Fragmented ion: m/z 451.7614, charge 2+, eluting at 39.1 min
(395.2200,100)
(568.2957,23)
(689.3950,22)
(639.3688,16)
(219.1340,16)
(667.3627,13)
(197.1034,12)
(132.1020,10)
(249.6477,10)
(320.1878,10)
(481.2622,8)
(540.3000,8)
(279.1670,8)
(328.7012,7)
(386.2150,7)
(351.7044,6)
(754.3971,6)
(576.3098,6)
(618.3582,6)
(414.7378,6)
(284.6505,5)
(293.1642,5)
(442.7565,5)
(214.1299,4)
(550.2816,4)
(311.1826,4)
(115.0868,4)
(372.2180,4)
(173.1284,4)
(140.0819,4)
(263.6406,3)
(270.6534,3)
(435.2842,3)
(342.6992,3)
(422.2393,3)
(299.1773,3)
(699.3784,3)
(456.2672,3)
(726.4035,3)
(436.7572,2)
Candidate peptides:
- GRAGRSVSL	0.99
Modified residues: none
Elemental formula: C36H67N15O12
Precursor mass error: -1.2 ppm
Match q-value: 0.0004
Protein match: Probable ATP-dependent RNA helicase DDX27 (DDX27, Q96GQ7)
Taxon: Homo sapiens
Measured neutral mass: 901.508 Da
Stretches of unproven order: G1-R2, G4-R5
Ion assignments:
568.30  b6-NH3
689.40  y7
219.13  y2
667.36  b7-NH3
197.10  b2-NH3
132.10  y1
249.65  b5++
481.26  b5-NH3
386.22  b8++
754.40  b8-NH3
618.36  y6
414.74  y8-NH3++
284.65  b6-NH3++
293.16  b6++
442.76  parent-H2O++
214.13  b2
342.70  b7++

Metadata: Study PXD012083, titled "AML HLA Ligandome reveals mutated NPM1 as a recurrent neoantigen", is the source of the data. Taxonomy: Homo sapiens. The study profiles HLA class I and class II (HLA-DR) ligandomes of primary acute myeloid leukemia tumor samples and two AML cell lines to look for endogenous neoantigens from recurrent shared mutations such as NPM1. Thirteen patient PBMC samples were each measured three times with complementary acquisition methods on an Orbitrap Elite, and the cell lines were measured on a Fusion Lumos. Sample details: material: peripheral blood mononuclear cells; clinical group: acute myeloid leukemia; extract: HLA-bound peptides (immunoprecipitation). The analysis was done without digesting the sample with a protease. Fragmentation | HCD.